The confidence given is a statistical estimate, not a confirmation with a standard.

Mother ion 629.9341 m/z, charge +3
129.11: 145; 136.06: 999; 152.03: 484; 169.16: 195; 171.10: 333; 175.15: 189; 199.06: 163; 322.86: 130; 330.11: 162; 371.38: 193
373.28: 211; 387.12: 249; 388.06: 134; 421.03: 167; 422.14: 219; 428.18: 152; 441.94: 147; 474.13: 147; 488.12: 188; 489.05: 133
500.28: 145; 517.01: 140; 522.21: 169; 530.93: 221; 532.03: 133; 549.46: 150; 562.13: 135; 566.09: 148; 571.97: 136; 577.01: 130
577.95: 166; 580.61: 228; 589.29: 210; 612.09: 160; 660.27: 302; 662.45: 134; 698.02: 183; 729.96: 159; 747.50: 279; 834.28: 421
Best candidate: TPVAS[Phospho]THS[Phospho]ISSATTPDR (prob. 0.40); TPVAS[Phospho]T[Phospho]HSISSATTPDR (prob. 0.15); T[Phospho]PVASTHS[Phospho]ISSATTPDR (prob. 0.15); TPVAST[Phospho]HS[Phospho]ISSATTPDR (prob. 0.10)
Precursor neutral mass: 1886.780 Da
Ions assigned (top candidate):
129.11: 145 <?>; 136.06: 999 <?>; 152.03: 484 <?>; 169.16: 195 <?>; 171.10: 333 <a2>; 175.15: 189 <y1>; 199.06: 163 <b2>; 322.86: 130 <?>; 330.11: 162 <?>; 371.38: 193 <?>
373.28: 211 <?>; 387.12: 249 <y3>; 388.06: 134 <?>; 421.03: 167 <?>; 422.14: 219 <b8-98(2+)>; 428.18: 152 <?>; 441.94: 147 <?>; 474.13: 147 <y9(2+)>; 488.12: 188 <y4>; 489.05: 133 <?>
500.28: 145 <?>; 517.01: 140 <?>; 522.21: 169 <b10-98(2+)>; 530.93: 221 <?>; 532.03: 133 <?>; 549.46: 150 <?>; 562.13: 135 <b10-18(2+)>; 566.09: 148 <?>; 571.97: 136 <?>; 577.01: 130 <?>
577.95: 166 <?>; 580.61: 228 <?>; 589.29: 210 <y5>; 612.09: 160 <?>; 660.27: 302 <y6>; 662.45: 134 <?>; 698.02: 183 <?>; 729.96: 159 <?>; 747.50: 279 <y7>; 834.28: 421 <y8>

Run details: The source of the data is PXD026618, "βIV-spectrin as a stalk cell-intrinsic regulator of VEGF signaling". This one is from Mus musculus. Recorded for this sample: material: endothelial cells; extract: phosphopeptide enrichment, TiO2. Instrument for these spectra: Orbitrap Fusion Lumos. Fragments were measured at unit resolution, so match them within 0.5 m/z.